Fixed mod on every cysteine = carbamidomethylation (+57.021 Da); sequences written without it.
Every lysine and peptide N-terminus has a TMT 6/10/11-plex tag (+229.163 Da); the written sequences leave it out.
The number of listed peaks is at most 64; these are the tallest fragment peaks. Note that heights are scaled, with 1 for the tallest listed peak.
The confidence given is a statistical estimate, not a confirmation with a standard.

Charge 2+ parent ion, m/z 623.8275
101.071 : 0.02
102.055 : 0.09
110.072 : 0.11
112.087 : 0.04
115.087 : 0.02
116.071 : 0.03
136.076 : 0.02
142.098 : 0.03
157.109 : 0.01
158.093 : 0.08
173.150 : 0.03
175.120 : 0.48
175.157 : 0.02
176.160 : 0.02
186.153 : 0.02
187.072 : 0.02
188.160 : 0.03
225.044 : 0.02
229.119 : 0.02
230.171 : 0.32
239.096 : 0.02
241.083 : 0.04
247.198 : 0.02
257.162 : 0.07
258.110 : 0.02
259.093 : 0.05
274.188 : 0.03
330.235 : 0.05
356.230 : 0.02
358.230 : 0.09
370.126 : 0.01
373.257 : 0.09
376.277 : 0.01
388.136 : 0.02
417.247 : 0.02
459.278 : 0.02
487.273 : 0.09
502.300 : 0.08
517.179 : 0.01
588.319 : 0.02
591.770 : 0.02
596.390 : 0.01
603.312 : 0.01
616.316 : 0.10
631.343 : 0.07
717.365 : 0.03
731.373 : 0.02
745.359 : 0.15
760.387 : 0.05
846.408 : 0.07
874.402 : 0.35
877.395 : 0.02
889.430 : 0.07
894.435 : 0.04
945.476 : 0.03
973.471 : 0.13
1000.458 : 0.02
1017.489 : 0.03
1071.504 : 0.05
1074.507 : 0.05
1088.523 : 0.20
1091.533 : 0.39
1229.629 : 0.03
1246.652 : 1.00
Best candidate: QEEEEVVR
Confidence in the match: 0.99
Mods: only the fixed ones | Elemental formula: C49[13C]4H88N13[15N]O20 | Share of listed intensity explained: 72% | Protein's organism: Homo sapiens | Precursor neutral mass: 1245.640 Da | Residues the ladder does not order: none
Peak annotations: 101.07 is immonium Q, 102.06 is immonium E, 112.09 is immonium R-17, 157.11 is y1-18, 158.09 is y1-17, 175.12 is y1, 230.17 is whole tag, 257.16 is y2-17, 274.19 is y2, 330.24 is a1, 356.23 is y3-17, 358.23 is b1, 370.13 is internal-EEE-18, 373.26 is y3, 388.14 is internal-EEE, 459.28 is a2, 487.27 is b2, 502.30 is y4, 517.18 is internal-EEEE, 588.32 is a3, 616.32 is b3, 631.34 is y5, 717.37 is a4, 745.36 is b4, 760.39 is y6, 846.41 is a5, 874.40 is b5, 889.43 is y7, 945.48 is a6, 973.47 is b6, 1246.65 is precursor

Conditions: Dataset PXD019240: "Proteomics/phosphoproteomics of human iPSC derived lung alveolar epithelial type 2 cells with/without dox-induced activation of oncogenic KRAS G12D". Source organism: Homo sapiens. Conditions of this sample: strain: iPSC line with NKX2-1 GFP and SFTPC tdTomato reporters; material: iPSC-derived alveolar epithelial type 2 cells; genotype: doxycycline-inducible KRAS G12D in AAVS1; extract: whole proteome; tmt mix: doxycycline vs vehicle. Protease used: trypsin. Instrument = Q Exactive HF-X. Processing: isotope clusters collapsed and converted to charge 1; other peaks left as measured.